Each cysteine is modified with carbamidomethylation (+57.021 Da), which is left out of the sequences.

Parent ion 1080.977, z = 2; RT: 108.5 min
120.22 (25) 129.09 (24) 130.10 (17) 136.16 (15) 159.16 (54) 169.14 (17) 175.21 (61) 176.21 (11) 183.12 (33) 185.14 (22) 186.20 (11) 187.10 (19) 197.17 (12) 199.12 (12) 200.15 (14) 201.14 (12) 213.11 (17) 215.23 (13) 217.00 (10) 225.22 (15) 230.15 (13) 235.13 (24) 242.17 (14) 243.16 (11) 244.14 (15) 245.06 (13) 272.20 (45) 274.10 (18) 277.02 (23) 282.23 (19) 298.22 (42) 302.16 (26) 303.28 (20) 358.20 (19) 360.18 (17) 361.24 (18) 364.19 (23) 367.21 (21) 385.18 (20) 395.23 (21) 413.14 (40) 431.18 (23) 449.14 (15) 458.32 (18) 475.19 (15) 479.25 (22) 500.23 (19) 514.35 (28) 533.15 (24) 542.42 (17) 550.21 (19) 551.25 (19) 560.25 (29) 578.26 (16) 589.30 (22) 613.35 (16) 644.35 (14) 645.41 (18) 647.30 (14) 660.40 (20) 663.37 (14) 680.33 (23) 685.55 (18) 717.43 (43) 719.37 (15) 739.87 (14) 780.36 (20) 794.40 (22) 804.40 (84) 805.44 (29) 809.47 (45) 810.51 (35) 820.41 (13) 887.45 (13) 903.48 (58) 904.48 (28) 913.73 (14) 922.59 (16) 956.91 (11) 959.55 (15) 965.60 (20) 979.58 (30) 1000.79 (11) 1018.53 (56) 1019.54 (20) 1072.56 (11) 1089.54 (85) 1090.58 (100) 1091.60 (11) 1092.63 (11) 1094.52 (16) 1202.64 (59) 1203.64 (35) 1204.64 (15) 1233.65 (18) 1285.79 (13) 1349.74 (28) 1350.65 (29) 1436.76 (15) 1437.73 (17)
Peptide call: EADDFFSFIADVSGANNGER
ID confidence: firm
Other contenders: none found
Modifications: none
Monoisotopic mass: 2159.9396 Da
Share of listed intensity explained: 43%
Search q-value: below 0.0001
From protein: Trehalase (MSMEG_4535, A0R0W9)
Organism: Mycolicibacterium smegmatis
Measured neutral mass: 2159.939 Da
Order taken from the database: E1-A2, G18-E19
Fragment matches:
- 1089.54: y11
- 804.40: y8
- 175.21: y1
- 1202.64: y12
- 903.48: y9
- 1018.53: y10
- 717.43: y7
- 298.22: b3-H2O
- 413.14: b4-H2O
- 1203.64: y12 13C
- 183.12: b2-H2O
- 805.44: y8 13C
- 560.25: b5-H2O
- 1350.65: y13 13C
- 904.48: y9 13C
- 1349.74: y13
- 120.22: imm F
- 431.18: b4
- 589.30: y5
- 794.40: b7-H2O
- 1019.54: y10 13C
- 660.40: y6
- 550.21: a5
- 361.24: y3
- 1437.73: y14 13C
- 578.26: b5
- 1436.76: y14
- 475.19: y4
- 959.55: b8
- 201.14: b2
- 1072.56: b9

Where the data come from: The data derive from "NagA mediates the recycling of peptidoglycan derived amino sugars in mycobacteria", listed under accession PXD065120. Derived from Mycolicibacterium smegmatis. Sample details: material: whole cells; medium: Middlebrook 7H9; time: mid-exponential phase (OD600 0.8); genotype: wild type. The digestion used trypsin. Instrument | Orbitrap Fusion. Fragments were measured at unit resolution, so match them within 0.5 m/z.